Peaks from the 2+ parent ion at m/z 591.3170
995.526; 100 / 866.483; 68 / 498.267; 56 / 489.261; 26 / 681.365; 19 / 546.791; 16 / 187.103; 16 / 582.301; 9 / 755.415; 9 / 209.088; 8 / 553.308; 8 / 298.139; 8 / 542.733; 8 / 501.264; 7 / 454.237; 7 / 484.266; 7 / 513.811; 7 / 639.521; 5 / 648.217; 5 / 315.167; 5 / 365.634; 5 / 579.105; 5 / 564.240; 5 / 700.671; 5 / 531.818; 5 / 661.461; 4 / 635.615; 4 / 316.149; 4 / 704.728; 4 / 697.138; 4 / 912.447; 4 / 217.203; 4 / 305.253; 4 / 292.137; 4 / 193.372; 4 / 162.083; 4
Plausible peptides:
1) [Gln->pyro-Glu]-QSRVVQGKEPA | 99%
Modified residues: cyclisation to pyroglutamate on the N-terminus
Chemical formula: C50H84N16O17
Calculated monoisotopic mass: 1180.6200 Da
Precursor error: -0.5 ppm
Bonds covered: 6 of 10
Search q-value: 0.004
Precursor neutral mass: 1180.619 Da
Peak annotations:
mz,ion
298.139,y3-H2O
315.167,y6^2+
316.149,y3
454.237,b4
489.261,b9-H2O^2+
498.267,b9^2+
501.264,y5
546.791,b10^2+
553.308,b5
681.365,b6
866.483,b8
995.526,b9

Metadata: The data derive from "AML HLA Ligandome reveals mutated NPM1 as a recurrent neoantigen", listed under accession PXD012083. Species sampled: Homo sapiens. Experimental condition: material: peripheral blood mononuclear cells; clinical group: acute myeloid leukemia; extract: HLA-bound peptides (immunoprecipitation). Digestion protocol: none (no protease). Fragmentation was carried out by CID.